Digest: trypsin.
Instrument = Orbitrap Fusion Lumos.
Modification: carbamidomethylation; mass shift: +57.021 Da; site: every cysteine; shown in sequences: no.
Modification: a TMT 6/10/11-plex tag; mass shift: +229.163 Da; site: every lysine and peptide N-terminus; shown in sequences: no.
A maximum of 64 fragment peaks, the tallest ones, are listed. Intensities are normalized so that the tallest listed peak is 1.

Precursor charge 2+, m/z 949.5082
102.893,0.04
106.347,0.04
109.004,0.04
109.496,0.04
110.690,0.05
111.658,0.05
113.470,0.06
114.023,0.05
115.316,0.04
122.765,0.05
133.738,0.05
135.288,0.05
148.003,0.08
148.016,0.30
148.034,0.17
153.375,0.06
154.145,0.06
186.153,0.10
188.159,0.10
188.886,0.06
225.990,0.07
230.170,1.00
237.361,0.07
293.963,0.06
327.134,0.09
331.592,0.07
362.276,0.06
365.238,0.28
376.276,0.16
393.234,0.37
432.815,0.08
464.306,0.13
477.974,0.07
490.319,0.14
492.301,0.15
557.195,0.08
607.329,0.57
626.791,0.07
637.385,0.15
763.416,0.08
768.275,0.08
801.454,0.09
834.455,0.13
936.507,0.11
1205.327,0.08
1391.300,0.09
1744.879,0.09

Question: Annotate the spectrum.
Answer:
- 376.28: y1
- 490.32: y2
- 637.39: y3
- 393.23: b1
- 492.30: b2
- 607.33: b3
- 763.42: b5
- 834.46: b6
- 365.24: a1
- 464.31: a2
- 230.17: whole tag

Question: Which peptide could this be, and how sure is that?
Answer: YVDVGATYYFNK
Certainty: 0.99

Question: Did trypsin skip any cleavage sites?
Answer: No site was missed.

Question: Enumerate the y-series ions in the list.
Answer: y1, y2 and y3.

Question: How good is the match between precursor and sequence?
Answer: Theoretical m/z 949.5086; mass error -0.5 ppm.

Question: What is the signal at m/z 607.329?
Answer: The peak at m/z 607.329 belongs to b3, i.e. the first 3 residues (YVD), charge 1+.